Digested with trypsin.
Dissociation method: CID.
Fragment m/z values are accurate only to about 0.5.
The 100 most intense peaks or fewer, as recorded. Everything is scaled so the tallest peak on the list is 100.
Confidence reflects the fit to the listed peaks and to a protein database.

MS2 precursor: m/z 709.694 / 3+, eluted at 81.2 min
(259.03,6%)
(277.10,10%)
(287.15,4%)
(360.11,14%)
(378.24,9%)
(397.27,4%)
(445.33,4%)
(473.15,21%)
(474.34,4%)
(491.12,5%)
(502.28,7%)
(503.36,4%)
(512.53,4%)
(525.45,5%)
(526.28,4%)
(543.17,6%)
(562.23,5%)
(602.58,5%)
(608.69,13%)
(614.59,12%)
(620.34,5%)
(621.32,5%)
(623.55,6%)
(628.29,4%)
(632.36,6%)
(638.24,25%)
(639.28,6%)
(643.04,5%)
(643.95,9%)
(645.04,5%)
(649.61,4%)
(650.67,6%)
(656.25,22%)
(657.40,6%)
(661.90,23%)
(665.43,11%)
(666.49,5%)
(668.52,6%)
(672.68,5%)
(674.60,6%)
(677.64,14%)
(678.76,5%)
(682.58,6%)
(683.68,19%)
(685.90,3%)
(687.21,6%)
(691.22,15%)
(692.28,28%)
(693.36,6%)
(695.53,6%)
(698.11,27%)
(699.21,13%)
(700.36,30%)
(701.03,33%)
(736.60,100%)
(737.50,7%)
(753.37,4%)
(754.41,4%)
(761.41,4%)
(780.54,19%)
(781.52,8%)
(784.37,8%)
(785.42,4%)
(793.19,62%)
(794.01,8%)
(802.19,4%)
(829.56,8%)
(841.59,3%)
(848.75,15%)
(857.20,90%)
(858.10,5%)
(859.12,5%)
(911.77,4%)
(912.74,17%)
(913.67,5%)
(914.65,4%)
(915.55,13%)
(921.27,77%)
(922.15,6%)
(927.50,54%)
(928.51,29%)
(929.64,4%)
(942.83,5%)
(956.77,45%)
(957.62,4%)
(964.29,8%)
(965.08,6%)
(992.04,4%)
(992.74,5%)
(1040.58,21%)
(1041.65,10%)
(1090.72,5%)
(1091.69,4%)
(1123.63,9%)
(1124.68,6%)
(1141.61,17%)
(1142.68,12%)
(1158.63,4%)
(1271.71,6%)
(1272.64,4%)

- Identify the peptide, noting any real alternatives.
  #1 GSAAQQLGQYVYEQGFKPR, probability 99%

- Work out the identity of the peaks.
  1123.63: y9
643.95: y10²⁺
736.60: y12²⁺
793.19: y13²⁺
857.20: y14²⁺
921.27: y15²⁺
614.59: y15³⁺
956.77: y16²⁺
992.04: y17²⁺
661.90: y17³⁺
287.15: b4
543.17: b6
656.25: b7
638.24: b7-H2O or y16³⁺
657.40: b7 isotope
1124.68: y9 isotope

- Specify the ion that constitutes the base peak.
  m/z 736.60 is due to y12²⁺, that is, the last 12 residues (GQYVYEQGFKPR), charge 2+.

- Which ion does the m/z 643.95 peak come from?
  mz=643.95; ion=y10²⁺; description=the last 10 residues (YVYEQGFKPR), charge 2+

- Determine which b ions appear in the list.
  b4, b6 and b7.

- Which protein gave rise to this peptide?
  Putative pyridoxal phosphate-dependent acyltransferase (D7S40_05330, A0A641A8H0), residues 275 to 293; number of other genes with the same peptide: 9.